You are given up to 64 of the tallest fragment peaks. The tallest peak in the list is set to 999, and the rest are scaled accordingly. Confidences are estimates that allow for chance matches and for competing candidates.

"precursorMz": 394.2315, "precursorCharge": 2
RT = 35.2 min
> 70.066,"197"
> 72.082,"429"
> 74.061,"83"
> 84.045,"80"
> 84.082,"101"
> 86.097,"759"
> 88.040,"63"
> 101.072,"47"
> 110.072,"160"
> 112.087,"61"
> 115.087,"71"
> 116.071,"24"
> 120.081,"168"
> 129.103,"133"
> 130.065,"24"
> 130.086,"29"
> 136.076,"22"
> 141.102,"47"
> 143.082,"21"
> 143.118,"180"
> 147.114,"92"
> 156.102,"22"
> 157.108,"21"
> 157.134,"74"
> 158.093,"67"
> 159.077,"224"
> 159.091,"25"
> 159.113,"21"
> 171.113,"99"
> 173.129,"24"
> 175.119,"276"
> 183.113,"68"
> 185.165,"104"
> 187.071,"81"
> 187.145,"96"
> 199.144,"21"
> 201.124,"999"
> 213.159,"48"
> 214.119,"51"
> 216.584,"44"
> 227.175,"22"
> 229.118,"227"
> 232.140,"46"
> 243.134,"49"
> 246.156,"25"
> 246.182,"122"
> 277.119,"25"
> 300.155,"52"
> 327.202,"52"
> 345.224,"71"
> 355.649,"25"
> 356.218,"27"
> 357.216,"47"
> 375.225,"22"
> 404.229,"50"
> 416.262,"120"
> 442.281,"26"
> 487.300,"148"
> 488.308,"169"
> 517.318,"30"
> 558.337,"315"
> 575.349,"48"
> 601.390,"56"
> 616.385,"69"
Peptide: DAILEVK
Confidence in the match: almost certain, 99%
Also possible: none
Monoisotopic mass: 786.4487 Da
Mass error: -0.3 ppm
Intensity explained: 36%
Bonds covered: 5 of 6
Neutral mass: 786.448 Da
Order taken from the database: D1-A2
Fragment assignments: y1 147.114; y2 246.182; y3 375.225; y4 488.308; y5 601.390; b2 187.071; b3 300.155; y1-H2O 129.103; y1-NH3 130.086; y3-H2O 357.216; a1 88.040; a2 159.077; internal ILE 356.218; V immonium 72.082; E-H2O immonium 84.045; K-NH3 immonium 84.082; L/I immonium 86.097
Apparently also in the isolation window: DIAAAIGR [z=2] - y1 175.119; b2 229.118; y2 232.140; y3 345.224; y4 416.262; y5 487.300; y6 558.337

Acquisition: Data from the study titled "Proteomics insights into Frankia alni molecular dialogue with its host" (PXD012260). The origin of the sample is Frankia alni ACN14a. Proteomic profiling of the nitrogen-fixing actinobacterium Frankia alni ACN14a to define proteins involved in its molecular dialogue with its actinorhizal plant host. The sample: strain: ACN14a. Digestion: trypsin. These spectra were measured on Q Exactive.